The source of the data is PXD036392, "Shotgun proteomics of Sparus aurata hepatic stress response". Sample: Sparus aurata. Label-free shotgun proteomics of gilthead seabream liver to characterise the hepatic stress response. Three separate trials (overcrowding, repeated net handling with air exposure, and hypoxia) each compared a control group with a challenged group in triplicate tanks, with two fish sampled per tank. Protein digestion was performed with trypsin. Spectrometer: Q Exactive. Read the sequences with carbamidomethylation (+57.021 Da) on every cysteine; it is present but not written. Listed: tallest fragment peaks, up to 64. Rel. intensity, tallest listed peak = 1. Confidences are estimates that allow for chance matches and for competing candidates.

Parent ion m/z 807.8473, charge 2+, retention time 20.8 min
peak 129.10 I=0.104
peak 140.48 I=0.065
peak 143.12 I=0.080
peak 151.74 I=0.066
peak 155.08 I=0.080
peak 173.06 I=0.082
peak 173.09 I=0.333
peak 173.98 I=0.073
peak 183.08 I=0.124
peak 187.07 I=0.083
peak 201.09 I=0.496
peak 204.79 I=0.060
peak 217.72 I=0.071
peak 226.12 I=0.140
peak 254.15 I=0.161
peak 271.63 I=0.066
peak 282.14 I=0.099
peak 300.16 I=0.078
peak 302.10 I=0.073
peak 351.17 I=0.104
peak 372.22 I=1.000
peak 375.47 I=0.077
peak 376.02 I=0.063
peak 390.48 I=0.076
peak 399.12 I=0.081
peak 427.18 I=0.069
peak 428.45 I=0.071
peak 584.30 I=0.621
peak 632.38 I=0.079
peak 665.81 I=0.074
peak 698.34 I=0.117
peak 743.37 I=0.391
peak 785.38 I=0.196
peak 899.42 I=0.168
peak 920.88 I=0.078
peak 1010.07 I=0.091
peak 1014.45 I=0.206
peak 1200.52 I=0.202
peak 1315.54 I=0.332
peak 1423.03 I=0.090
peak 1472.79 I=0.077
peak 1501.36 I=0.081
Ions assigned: {"372.22": "y3+", "584.30": "y5+", "698.34": "y6+", "785.38": "y7+", "899.42": "y8+", "1014.45": "y9+", "1200.52": "y11+", "1315.54": "y12+", "201.09": "b2+", "300.16": "b3+", "129.10": "y1-H2O+", "183.08": "b2-H2O+", "282.14": "b3-H2O+", "173.09": "a2+", "173.06": "int(DG)", "187.07": "int(GE)", "226.12": "int(PQ)", "302.10": "int(DGE)"}
Matches:
- EAVDGEDNSNPDPQK - 99%
Modifications: none
Error: -0.3 ppm
Backbone bonds with an ion: 9 of 14
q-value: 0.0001
Protein match: Nucleolin-like (LOC115573135, A0A671XDQ5)
Position in protein: 20-34
Organism: Sparus aurata